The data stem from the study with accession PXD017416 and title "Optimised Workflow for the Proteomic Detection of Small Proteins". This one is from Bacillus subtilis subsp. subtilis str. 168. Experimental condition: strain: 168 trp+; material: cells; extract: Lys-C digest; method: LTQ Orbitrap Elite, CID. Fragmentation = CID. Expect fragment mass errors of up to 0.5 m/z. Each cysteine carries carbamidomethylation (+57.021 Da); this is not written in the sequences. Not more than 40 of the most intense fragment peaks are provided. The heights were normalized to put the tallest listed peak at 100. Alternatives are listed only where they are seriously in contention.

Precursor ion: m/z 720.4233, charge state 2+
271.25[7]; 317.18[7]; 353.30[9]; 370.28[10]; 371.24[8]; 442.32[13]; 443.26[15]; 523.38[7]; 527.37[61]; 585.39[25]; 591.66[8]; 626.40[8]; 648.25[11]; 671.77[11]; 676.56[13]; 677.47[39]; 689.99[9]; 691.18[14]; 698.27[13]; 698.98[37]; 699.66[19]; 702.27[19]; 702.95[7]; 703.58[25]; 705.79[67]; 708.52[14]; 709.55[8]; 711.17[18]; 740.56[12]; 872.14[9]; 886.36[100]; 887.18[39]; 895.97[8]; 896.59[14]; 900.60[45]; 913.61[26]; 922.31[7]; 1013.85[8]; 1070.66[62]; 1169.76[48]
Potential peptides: {"[+43.0058]-KVVGLCNVPIGIK": "60%", "K[+43.0058]VVGLCNVPIGIK": "25%"}
From protein: Probable 6-phospho-beta-glucosidase (licH, P46320); Position in protein: 167-179; Measured neutral mass: 1438.832 Da
Matched peaks (first sequence):
mz,ion
1070.66,y10
527.37,y5
1169.76,y11
900.60,y8
913.61,b8
585.39,y11 2+
896.59,b8-NH3
740.56,y7
370.28,b3
353.30,b3-NH3
1013.85,y9
523.38,b5-NH3
317.18,y3
271.25,b2